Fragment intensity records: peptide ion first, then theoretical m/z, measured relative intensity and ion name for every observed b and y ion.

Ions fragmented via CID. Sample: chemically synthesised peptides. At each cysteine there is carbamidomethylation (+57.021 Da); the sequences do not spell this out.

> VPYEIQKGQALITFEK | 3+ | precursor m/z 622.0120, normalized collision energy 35
197.128 <0.021> [b2]
212.116 <0.003> [y3++]
276.155 <0.009> [y2]
319.181 <0.002> [y5++]
360.192 <0.018> [b3]
375.723 <0.002> [y6++]
411.242 <0.002> [y7++]
423.224 <0.022> [y3]
429.740 <0.002> [b7++]
458.250 <0.008> [b8++]
475.271 <0.012> [y8++]
489.234 <0.036> [b4]
522.280 <0.015> [b9++]
524.271 <0.084> [y4]
557.798 <0.035> [b10++]
567.830 <0.038> [y10++]
602.318 <0.036> [b5]
614.340 <0.001> [b11++]
631.859 <0.060> [y11++]
637.356 <0.115> [y5]
670.882 <0.017> [b12++]
688.401 <0.319> [y12++]
721.406 <0.024> [b13++]
730.377 <0.065> [b6]
750.440 <0.090> [y6]
752.922 <0.415> [y13++]
794.940 <0.012> [b14++]
821.477 <0.117> [y7]
834.454 <1.000> [y14++]
858.472 <0.033> [b7]
859.462 <0.040> [b15++]
882.980 <0.385> [y15++]
915.493 <0.008> [b8]
949.535 <0.019> [y8]
1006.557 <0.073> [y9]
1043.552 <0.006> [b9]
1114.589 <0.008> [b10]
1134.652 <0.017> [y10]
1227.673 <0.003> [b11]
1262.710 <0.003> [y11]
1340.757 <0.003> [b12]
1375.794 <0.001> [y12]
1441.805 <0.001> [b13]
1504.837 <0.001> [y13]

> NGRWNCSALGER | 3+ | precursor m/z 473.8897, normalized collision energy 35
152.584 <0.002> [y2++]
172.072 <0.011> [b2]
175.119 <0.138> [y1]
181.095 <0.013> [y3++]
237.637 <0.095> [y4++]
273.156 <0.041> [y5++]
304.162 <0.089> [y2]
316.672 <0.018> [y6++]
328.173 <0.037> [b3]
361.183 <1.000> [y3]
394.666 <0.332> [b6++]
396.687 <0.133> [y7++]
438.182 <0.548> [b7++]
453.709 <0.292> [y8++]
474.267 <0.011> [y4]
514.252 <0.060> [b4]
530.243 <0.556> [b9++]
545.304 <0.608> [y5]
558.754 <0.085> [b10++]
623.275 <0.075> [b11++]
624.799 <0.030> [y10++]
628.295 <0.099> [b5]
632.336 <0.358> [y6]
653.309 <0.168> [y11++]
788.326 <0.036> [b6]
792.367 <0.041> [y7]
875.358 <0.012> [b7]
906.410 <0.005> [y8]
946.395 <0.091> [b8]
1116.500 <0.001> [b10]

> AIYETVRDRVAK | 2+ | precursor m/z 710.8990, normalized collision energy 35
218.150 <0.019> [y2]
317.218 <0.048> [y3]
348.192 <0.039> [b3]
417.229 <0.003> [b7++]
422.262 <0.018> [y7++]
472.785 <0.224> [y8++]
473.319 <0.698> [y4]
477.234 <0.046> [b4]
537.307 <0.069> [y9++]
552.793 <0.539> [b9++]
578.282 <0.034> [b5]
588.346 <0.208> [y5]
602.328 <0.158> [b10++]
618.838 <0.082> [y10++]
637.846 <0.925> [b11++]
675.380 <0.137> [y11++]
677.350 <0.030> [b6]
744.448 <0.020> [y6]
833.452 <0.121> [b7]
843.516 <0.025> [y7]
944.564 <0.022> [y8]
948.479 <1.000> [b8]
1073.606 <0.014> [y9]
1104.580 <0.025> [b9]
1203.648 <0.012> [b10]
1274.685 <0.066> [b11]

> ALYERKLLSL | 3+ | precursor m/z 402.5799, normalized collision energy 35
132.102 <0.004> [y1]
185.128 <0.057> [b2]
219.134 <0.007> [y2]
317.171 <0.001> [b5++]
332.218 <0.001> [y3]
348.192 <0.003> [b3]
365.253 <0.008> [y6++]
381.219 <0.009> [b6++]
429.774 <0.018> [y7++]
437.761 <0.001> [b7++]
445.302 <0.001> [y4]
477.234 <0.001> [b4]
494.303 <0.008> [b8++]
511.306 <1.000> [y8++]
537.819 <0.046> [b9++]
567.848 <0.086> [y9++]
573.397 <0.002> [y5]
729.498 <0.001> [y6]
761.430 <0.001> [b6]
874.515 <0.001> [b7]

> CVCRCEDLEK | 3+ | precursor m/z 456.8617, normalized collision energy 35
147.113 <0.021> [y1]
195.123 <0.005> [y3++]
260.106 <0.049> [b2]
276.155 <0.010> [y2]
288.623 <0.016> [b4++]
317.158 <0.004> [y5++]
368.638 <0.012> [b5++]
389.239 <0.070> [y3]
397.173 <0.010> [y6++]
420.137 <0.025> [b3]
433.159 <0.029> [b6++]
475.224 <0.067> [y7++]
490.673 <0.057> [b7++]
504.266 <0.044> [y4]
547.215 <0.043> [b8++]
555.239 <1.000> [y8++]
576.238 <0.013> [b4]
604.774 <0.100> [y9++]
611.736 <0.038> [b9++]
633.309 <0.016> [y5]
736.269 <0.001> [b5]
793.340 <0.012> [y6]
865.311 <0.003> [b6]
980.338 <0.007> [b7]
1093.422 <0.003> [b8]